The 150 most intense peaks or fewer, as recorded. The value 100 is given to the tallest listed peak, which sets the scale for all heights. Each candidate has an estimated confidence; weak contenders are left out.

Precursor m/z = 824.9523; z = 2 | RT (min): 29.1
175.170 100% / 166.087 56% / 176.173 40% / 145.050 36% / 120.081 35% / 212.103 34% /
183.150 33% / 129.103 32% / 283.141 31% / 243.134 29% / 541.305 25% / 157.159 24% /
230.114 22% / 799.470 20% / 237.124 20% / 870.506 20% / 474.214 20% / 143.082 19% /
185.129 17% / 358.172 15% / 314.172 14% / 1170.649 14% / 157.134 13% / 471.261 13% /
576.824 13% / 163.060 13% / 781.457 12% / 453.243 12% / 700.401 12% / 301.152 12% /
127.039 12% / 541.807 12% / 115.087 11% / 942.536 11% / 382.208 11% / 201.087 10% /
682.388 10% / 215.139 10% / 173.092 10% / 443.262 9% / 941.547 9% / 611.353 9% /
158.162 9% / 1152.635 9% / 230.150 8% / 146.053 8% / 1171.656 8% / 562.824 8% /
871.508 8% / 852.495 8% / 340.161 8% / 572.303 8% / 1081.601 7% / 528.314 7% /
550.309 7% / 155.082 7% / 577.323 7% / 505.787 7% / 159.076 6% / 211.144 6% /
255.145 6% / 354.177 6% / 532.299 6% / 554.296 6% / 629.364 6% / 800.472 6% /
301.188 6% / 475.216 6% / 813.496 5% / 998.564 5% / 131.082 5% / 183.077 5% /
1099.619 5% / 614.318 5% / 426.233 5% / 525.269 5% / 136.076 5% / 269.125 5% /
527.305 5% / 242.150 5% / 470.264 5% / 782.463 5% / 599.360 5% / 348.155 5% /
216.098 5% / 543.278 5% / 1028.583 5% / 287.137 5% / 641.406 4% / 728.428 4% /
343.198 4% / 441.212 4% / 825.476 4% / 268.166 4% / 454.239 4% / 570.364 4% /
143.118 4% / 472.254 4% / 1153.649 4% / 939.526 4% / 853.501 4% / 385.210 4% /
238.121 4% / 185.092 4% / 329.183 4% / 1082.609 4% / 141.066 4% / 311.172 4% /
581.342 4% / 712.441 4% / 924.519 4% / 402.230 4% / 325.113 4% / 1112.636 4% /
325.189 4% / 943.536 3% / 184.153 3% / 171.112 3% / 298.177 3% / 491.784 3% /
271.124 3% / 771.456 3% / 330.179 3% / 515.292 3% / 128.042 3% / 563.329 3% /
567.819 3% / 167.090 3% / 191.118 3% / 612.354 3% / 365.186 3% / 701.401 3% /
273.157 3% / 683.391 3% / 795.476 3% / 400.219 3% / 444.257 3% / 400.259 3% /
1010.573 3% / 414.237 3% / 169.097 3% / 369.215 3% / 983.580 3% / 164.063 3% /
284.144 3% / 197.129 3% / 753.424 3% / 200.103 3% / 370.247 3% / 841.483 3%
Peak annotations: y1 = 166.087, y2 = 237.124, b2 = 143.082, b3 = 230.114, b4 = 301.152, b5 = 358.172, b6 = 471.261, b7 = 572.303, b8 = 700.401, b9 = 799.470, b10 = 870.506, b11 = 941.547, b12 = 998.564, b13 = 1099.619, b13 2+ = 550.309, b14 = 1170.649, y3-H2O = 348.155, b3-H2O = 212.103, b4-H2O = 283.141, b5-H2O = 340.161, b6-H2O = 453.243, b7-H2O = 554.296, b8-H2O = 682.388, b9-H2O = 781.457, b10-H2O = 852.495, b11-NH3 = 924.519, b13-H2O = 1081.601, b13-H2O 2+ = 541.305, b14-H2O = 1152.635, b14-H2O 2+ = 576.824, a2 = 115.087, a4 = 273.157, a5 = 330.179, a6 = 443.262, int(AS-CO) = 131.082, int(AS-H2O) = 141.066, int(GI-CO) = 143.118, int(TA-H2O) = 155.082, int(AL-CO) = 157.134, int(AS) = 159.076, int(GI) = 171.112, int(TA) = 173.092, int(EA-H2O) = 183.077, int(AL) = 185.129, int(IT-H2O) = 197.129, int(AAG) = 200.103, int(EA) = 201.087, int(IT) = 215.139, int(SAG) = 216.098, int(TK) = 230.150, int(AGI) = 242.150, int(LE) = 243.134, int(ASAG) = 287.137, int(ALE) = 314.172, int(SAGI) = 329.183, int(AGIT) = 343.198, int(KVAA) = 370.247, int(ALEA) = 385.210, int(GITK) = 400.259, immonium F = 120.081, y1 M+1 = 167.090, b4-H2O M+1 = 284.144, b13-H2O 2+ M+1 = 541.807, b14-H2O 2+ M+1 = 577.323, b8-H2O M+1 = 683.391, b8 M+1 = 701.401, b9-H2O M+1 = 782.463, b9 M+1 = 800.472, b10-H2O M+1 = 853.501, b10 M+1 = 871.508, b13-H2O M+1 = 1082.609, b14 M+1 = 1171.656
Matches: {"AASAGITKVAAGTALEAF": "secure"}
Modified residues: none; Elemental formula: C73H121N19O24; Mass error: +4.2 ppm; Intensity explained: 55%; Bonds covered: 15 of 17; Organism: Nitrospira moscoviensis; Termini: one end was not made by the enzyme; Residues the ladder does not order: L15-E16

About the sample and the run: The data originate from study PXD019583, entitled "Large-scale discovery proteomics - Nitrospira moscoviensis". Material from Nitrospira moscoviensis was analysed. Conditions of this sample: strain: M-1; genome: NZ_CP011801.1; material: cells; medium: NOB mineral salts medium with nitrite; setting: membrane bioreactor, steady state; extract: membrane protein fraction (DDM solubilised). Enzymatic digestion was performed using chymotrypsin. Mass spectrometer used: Q Exactive.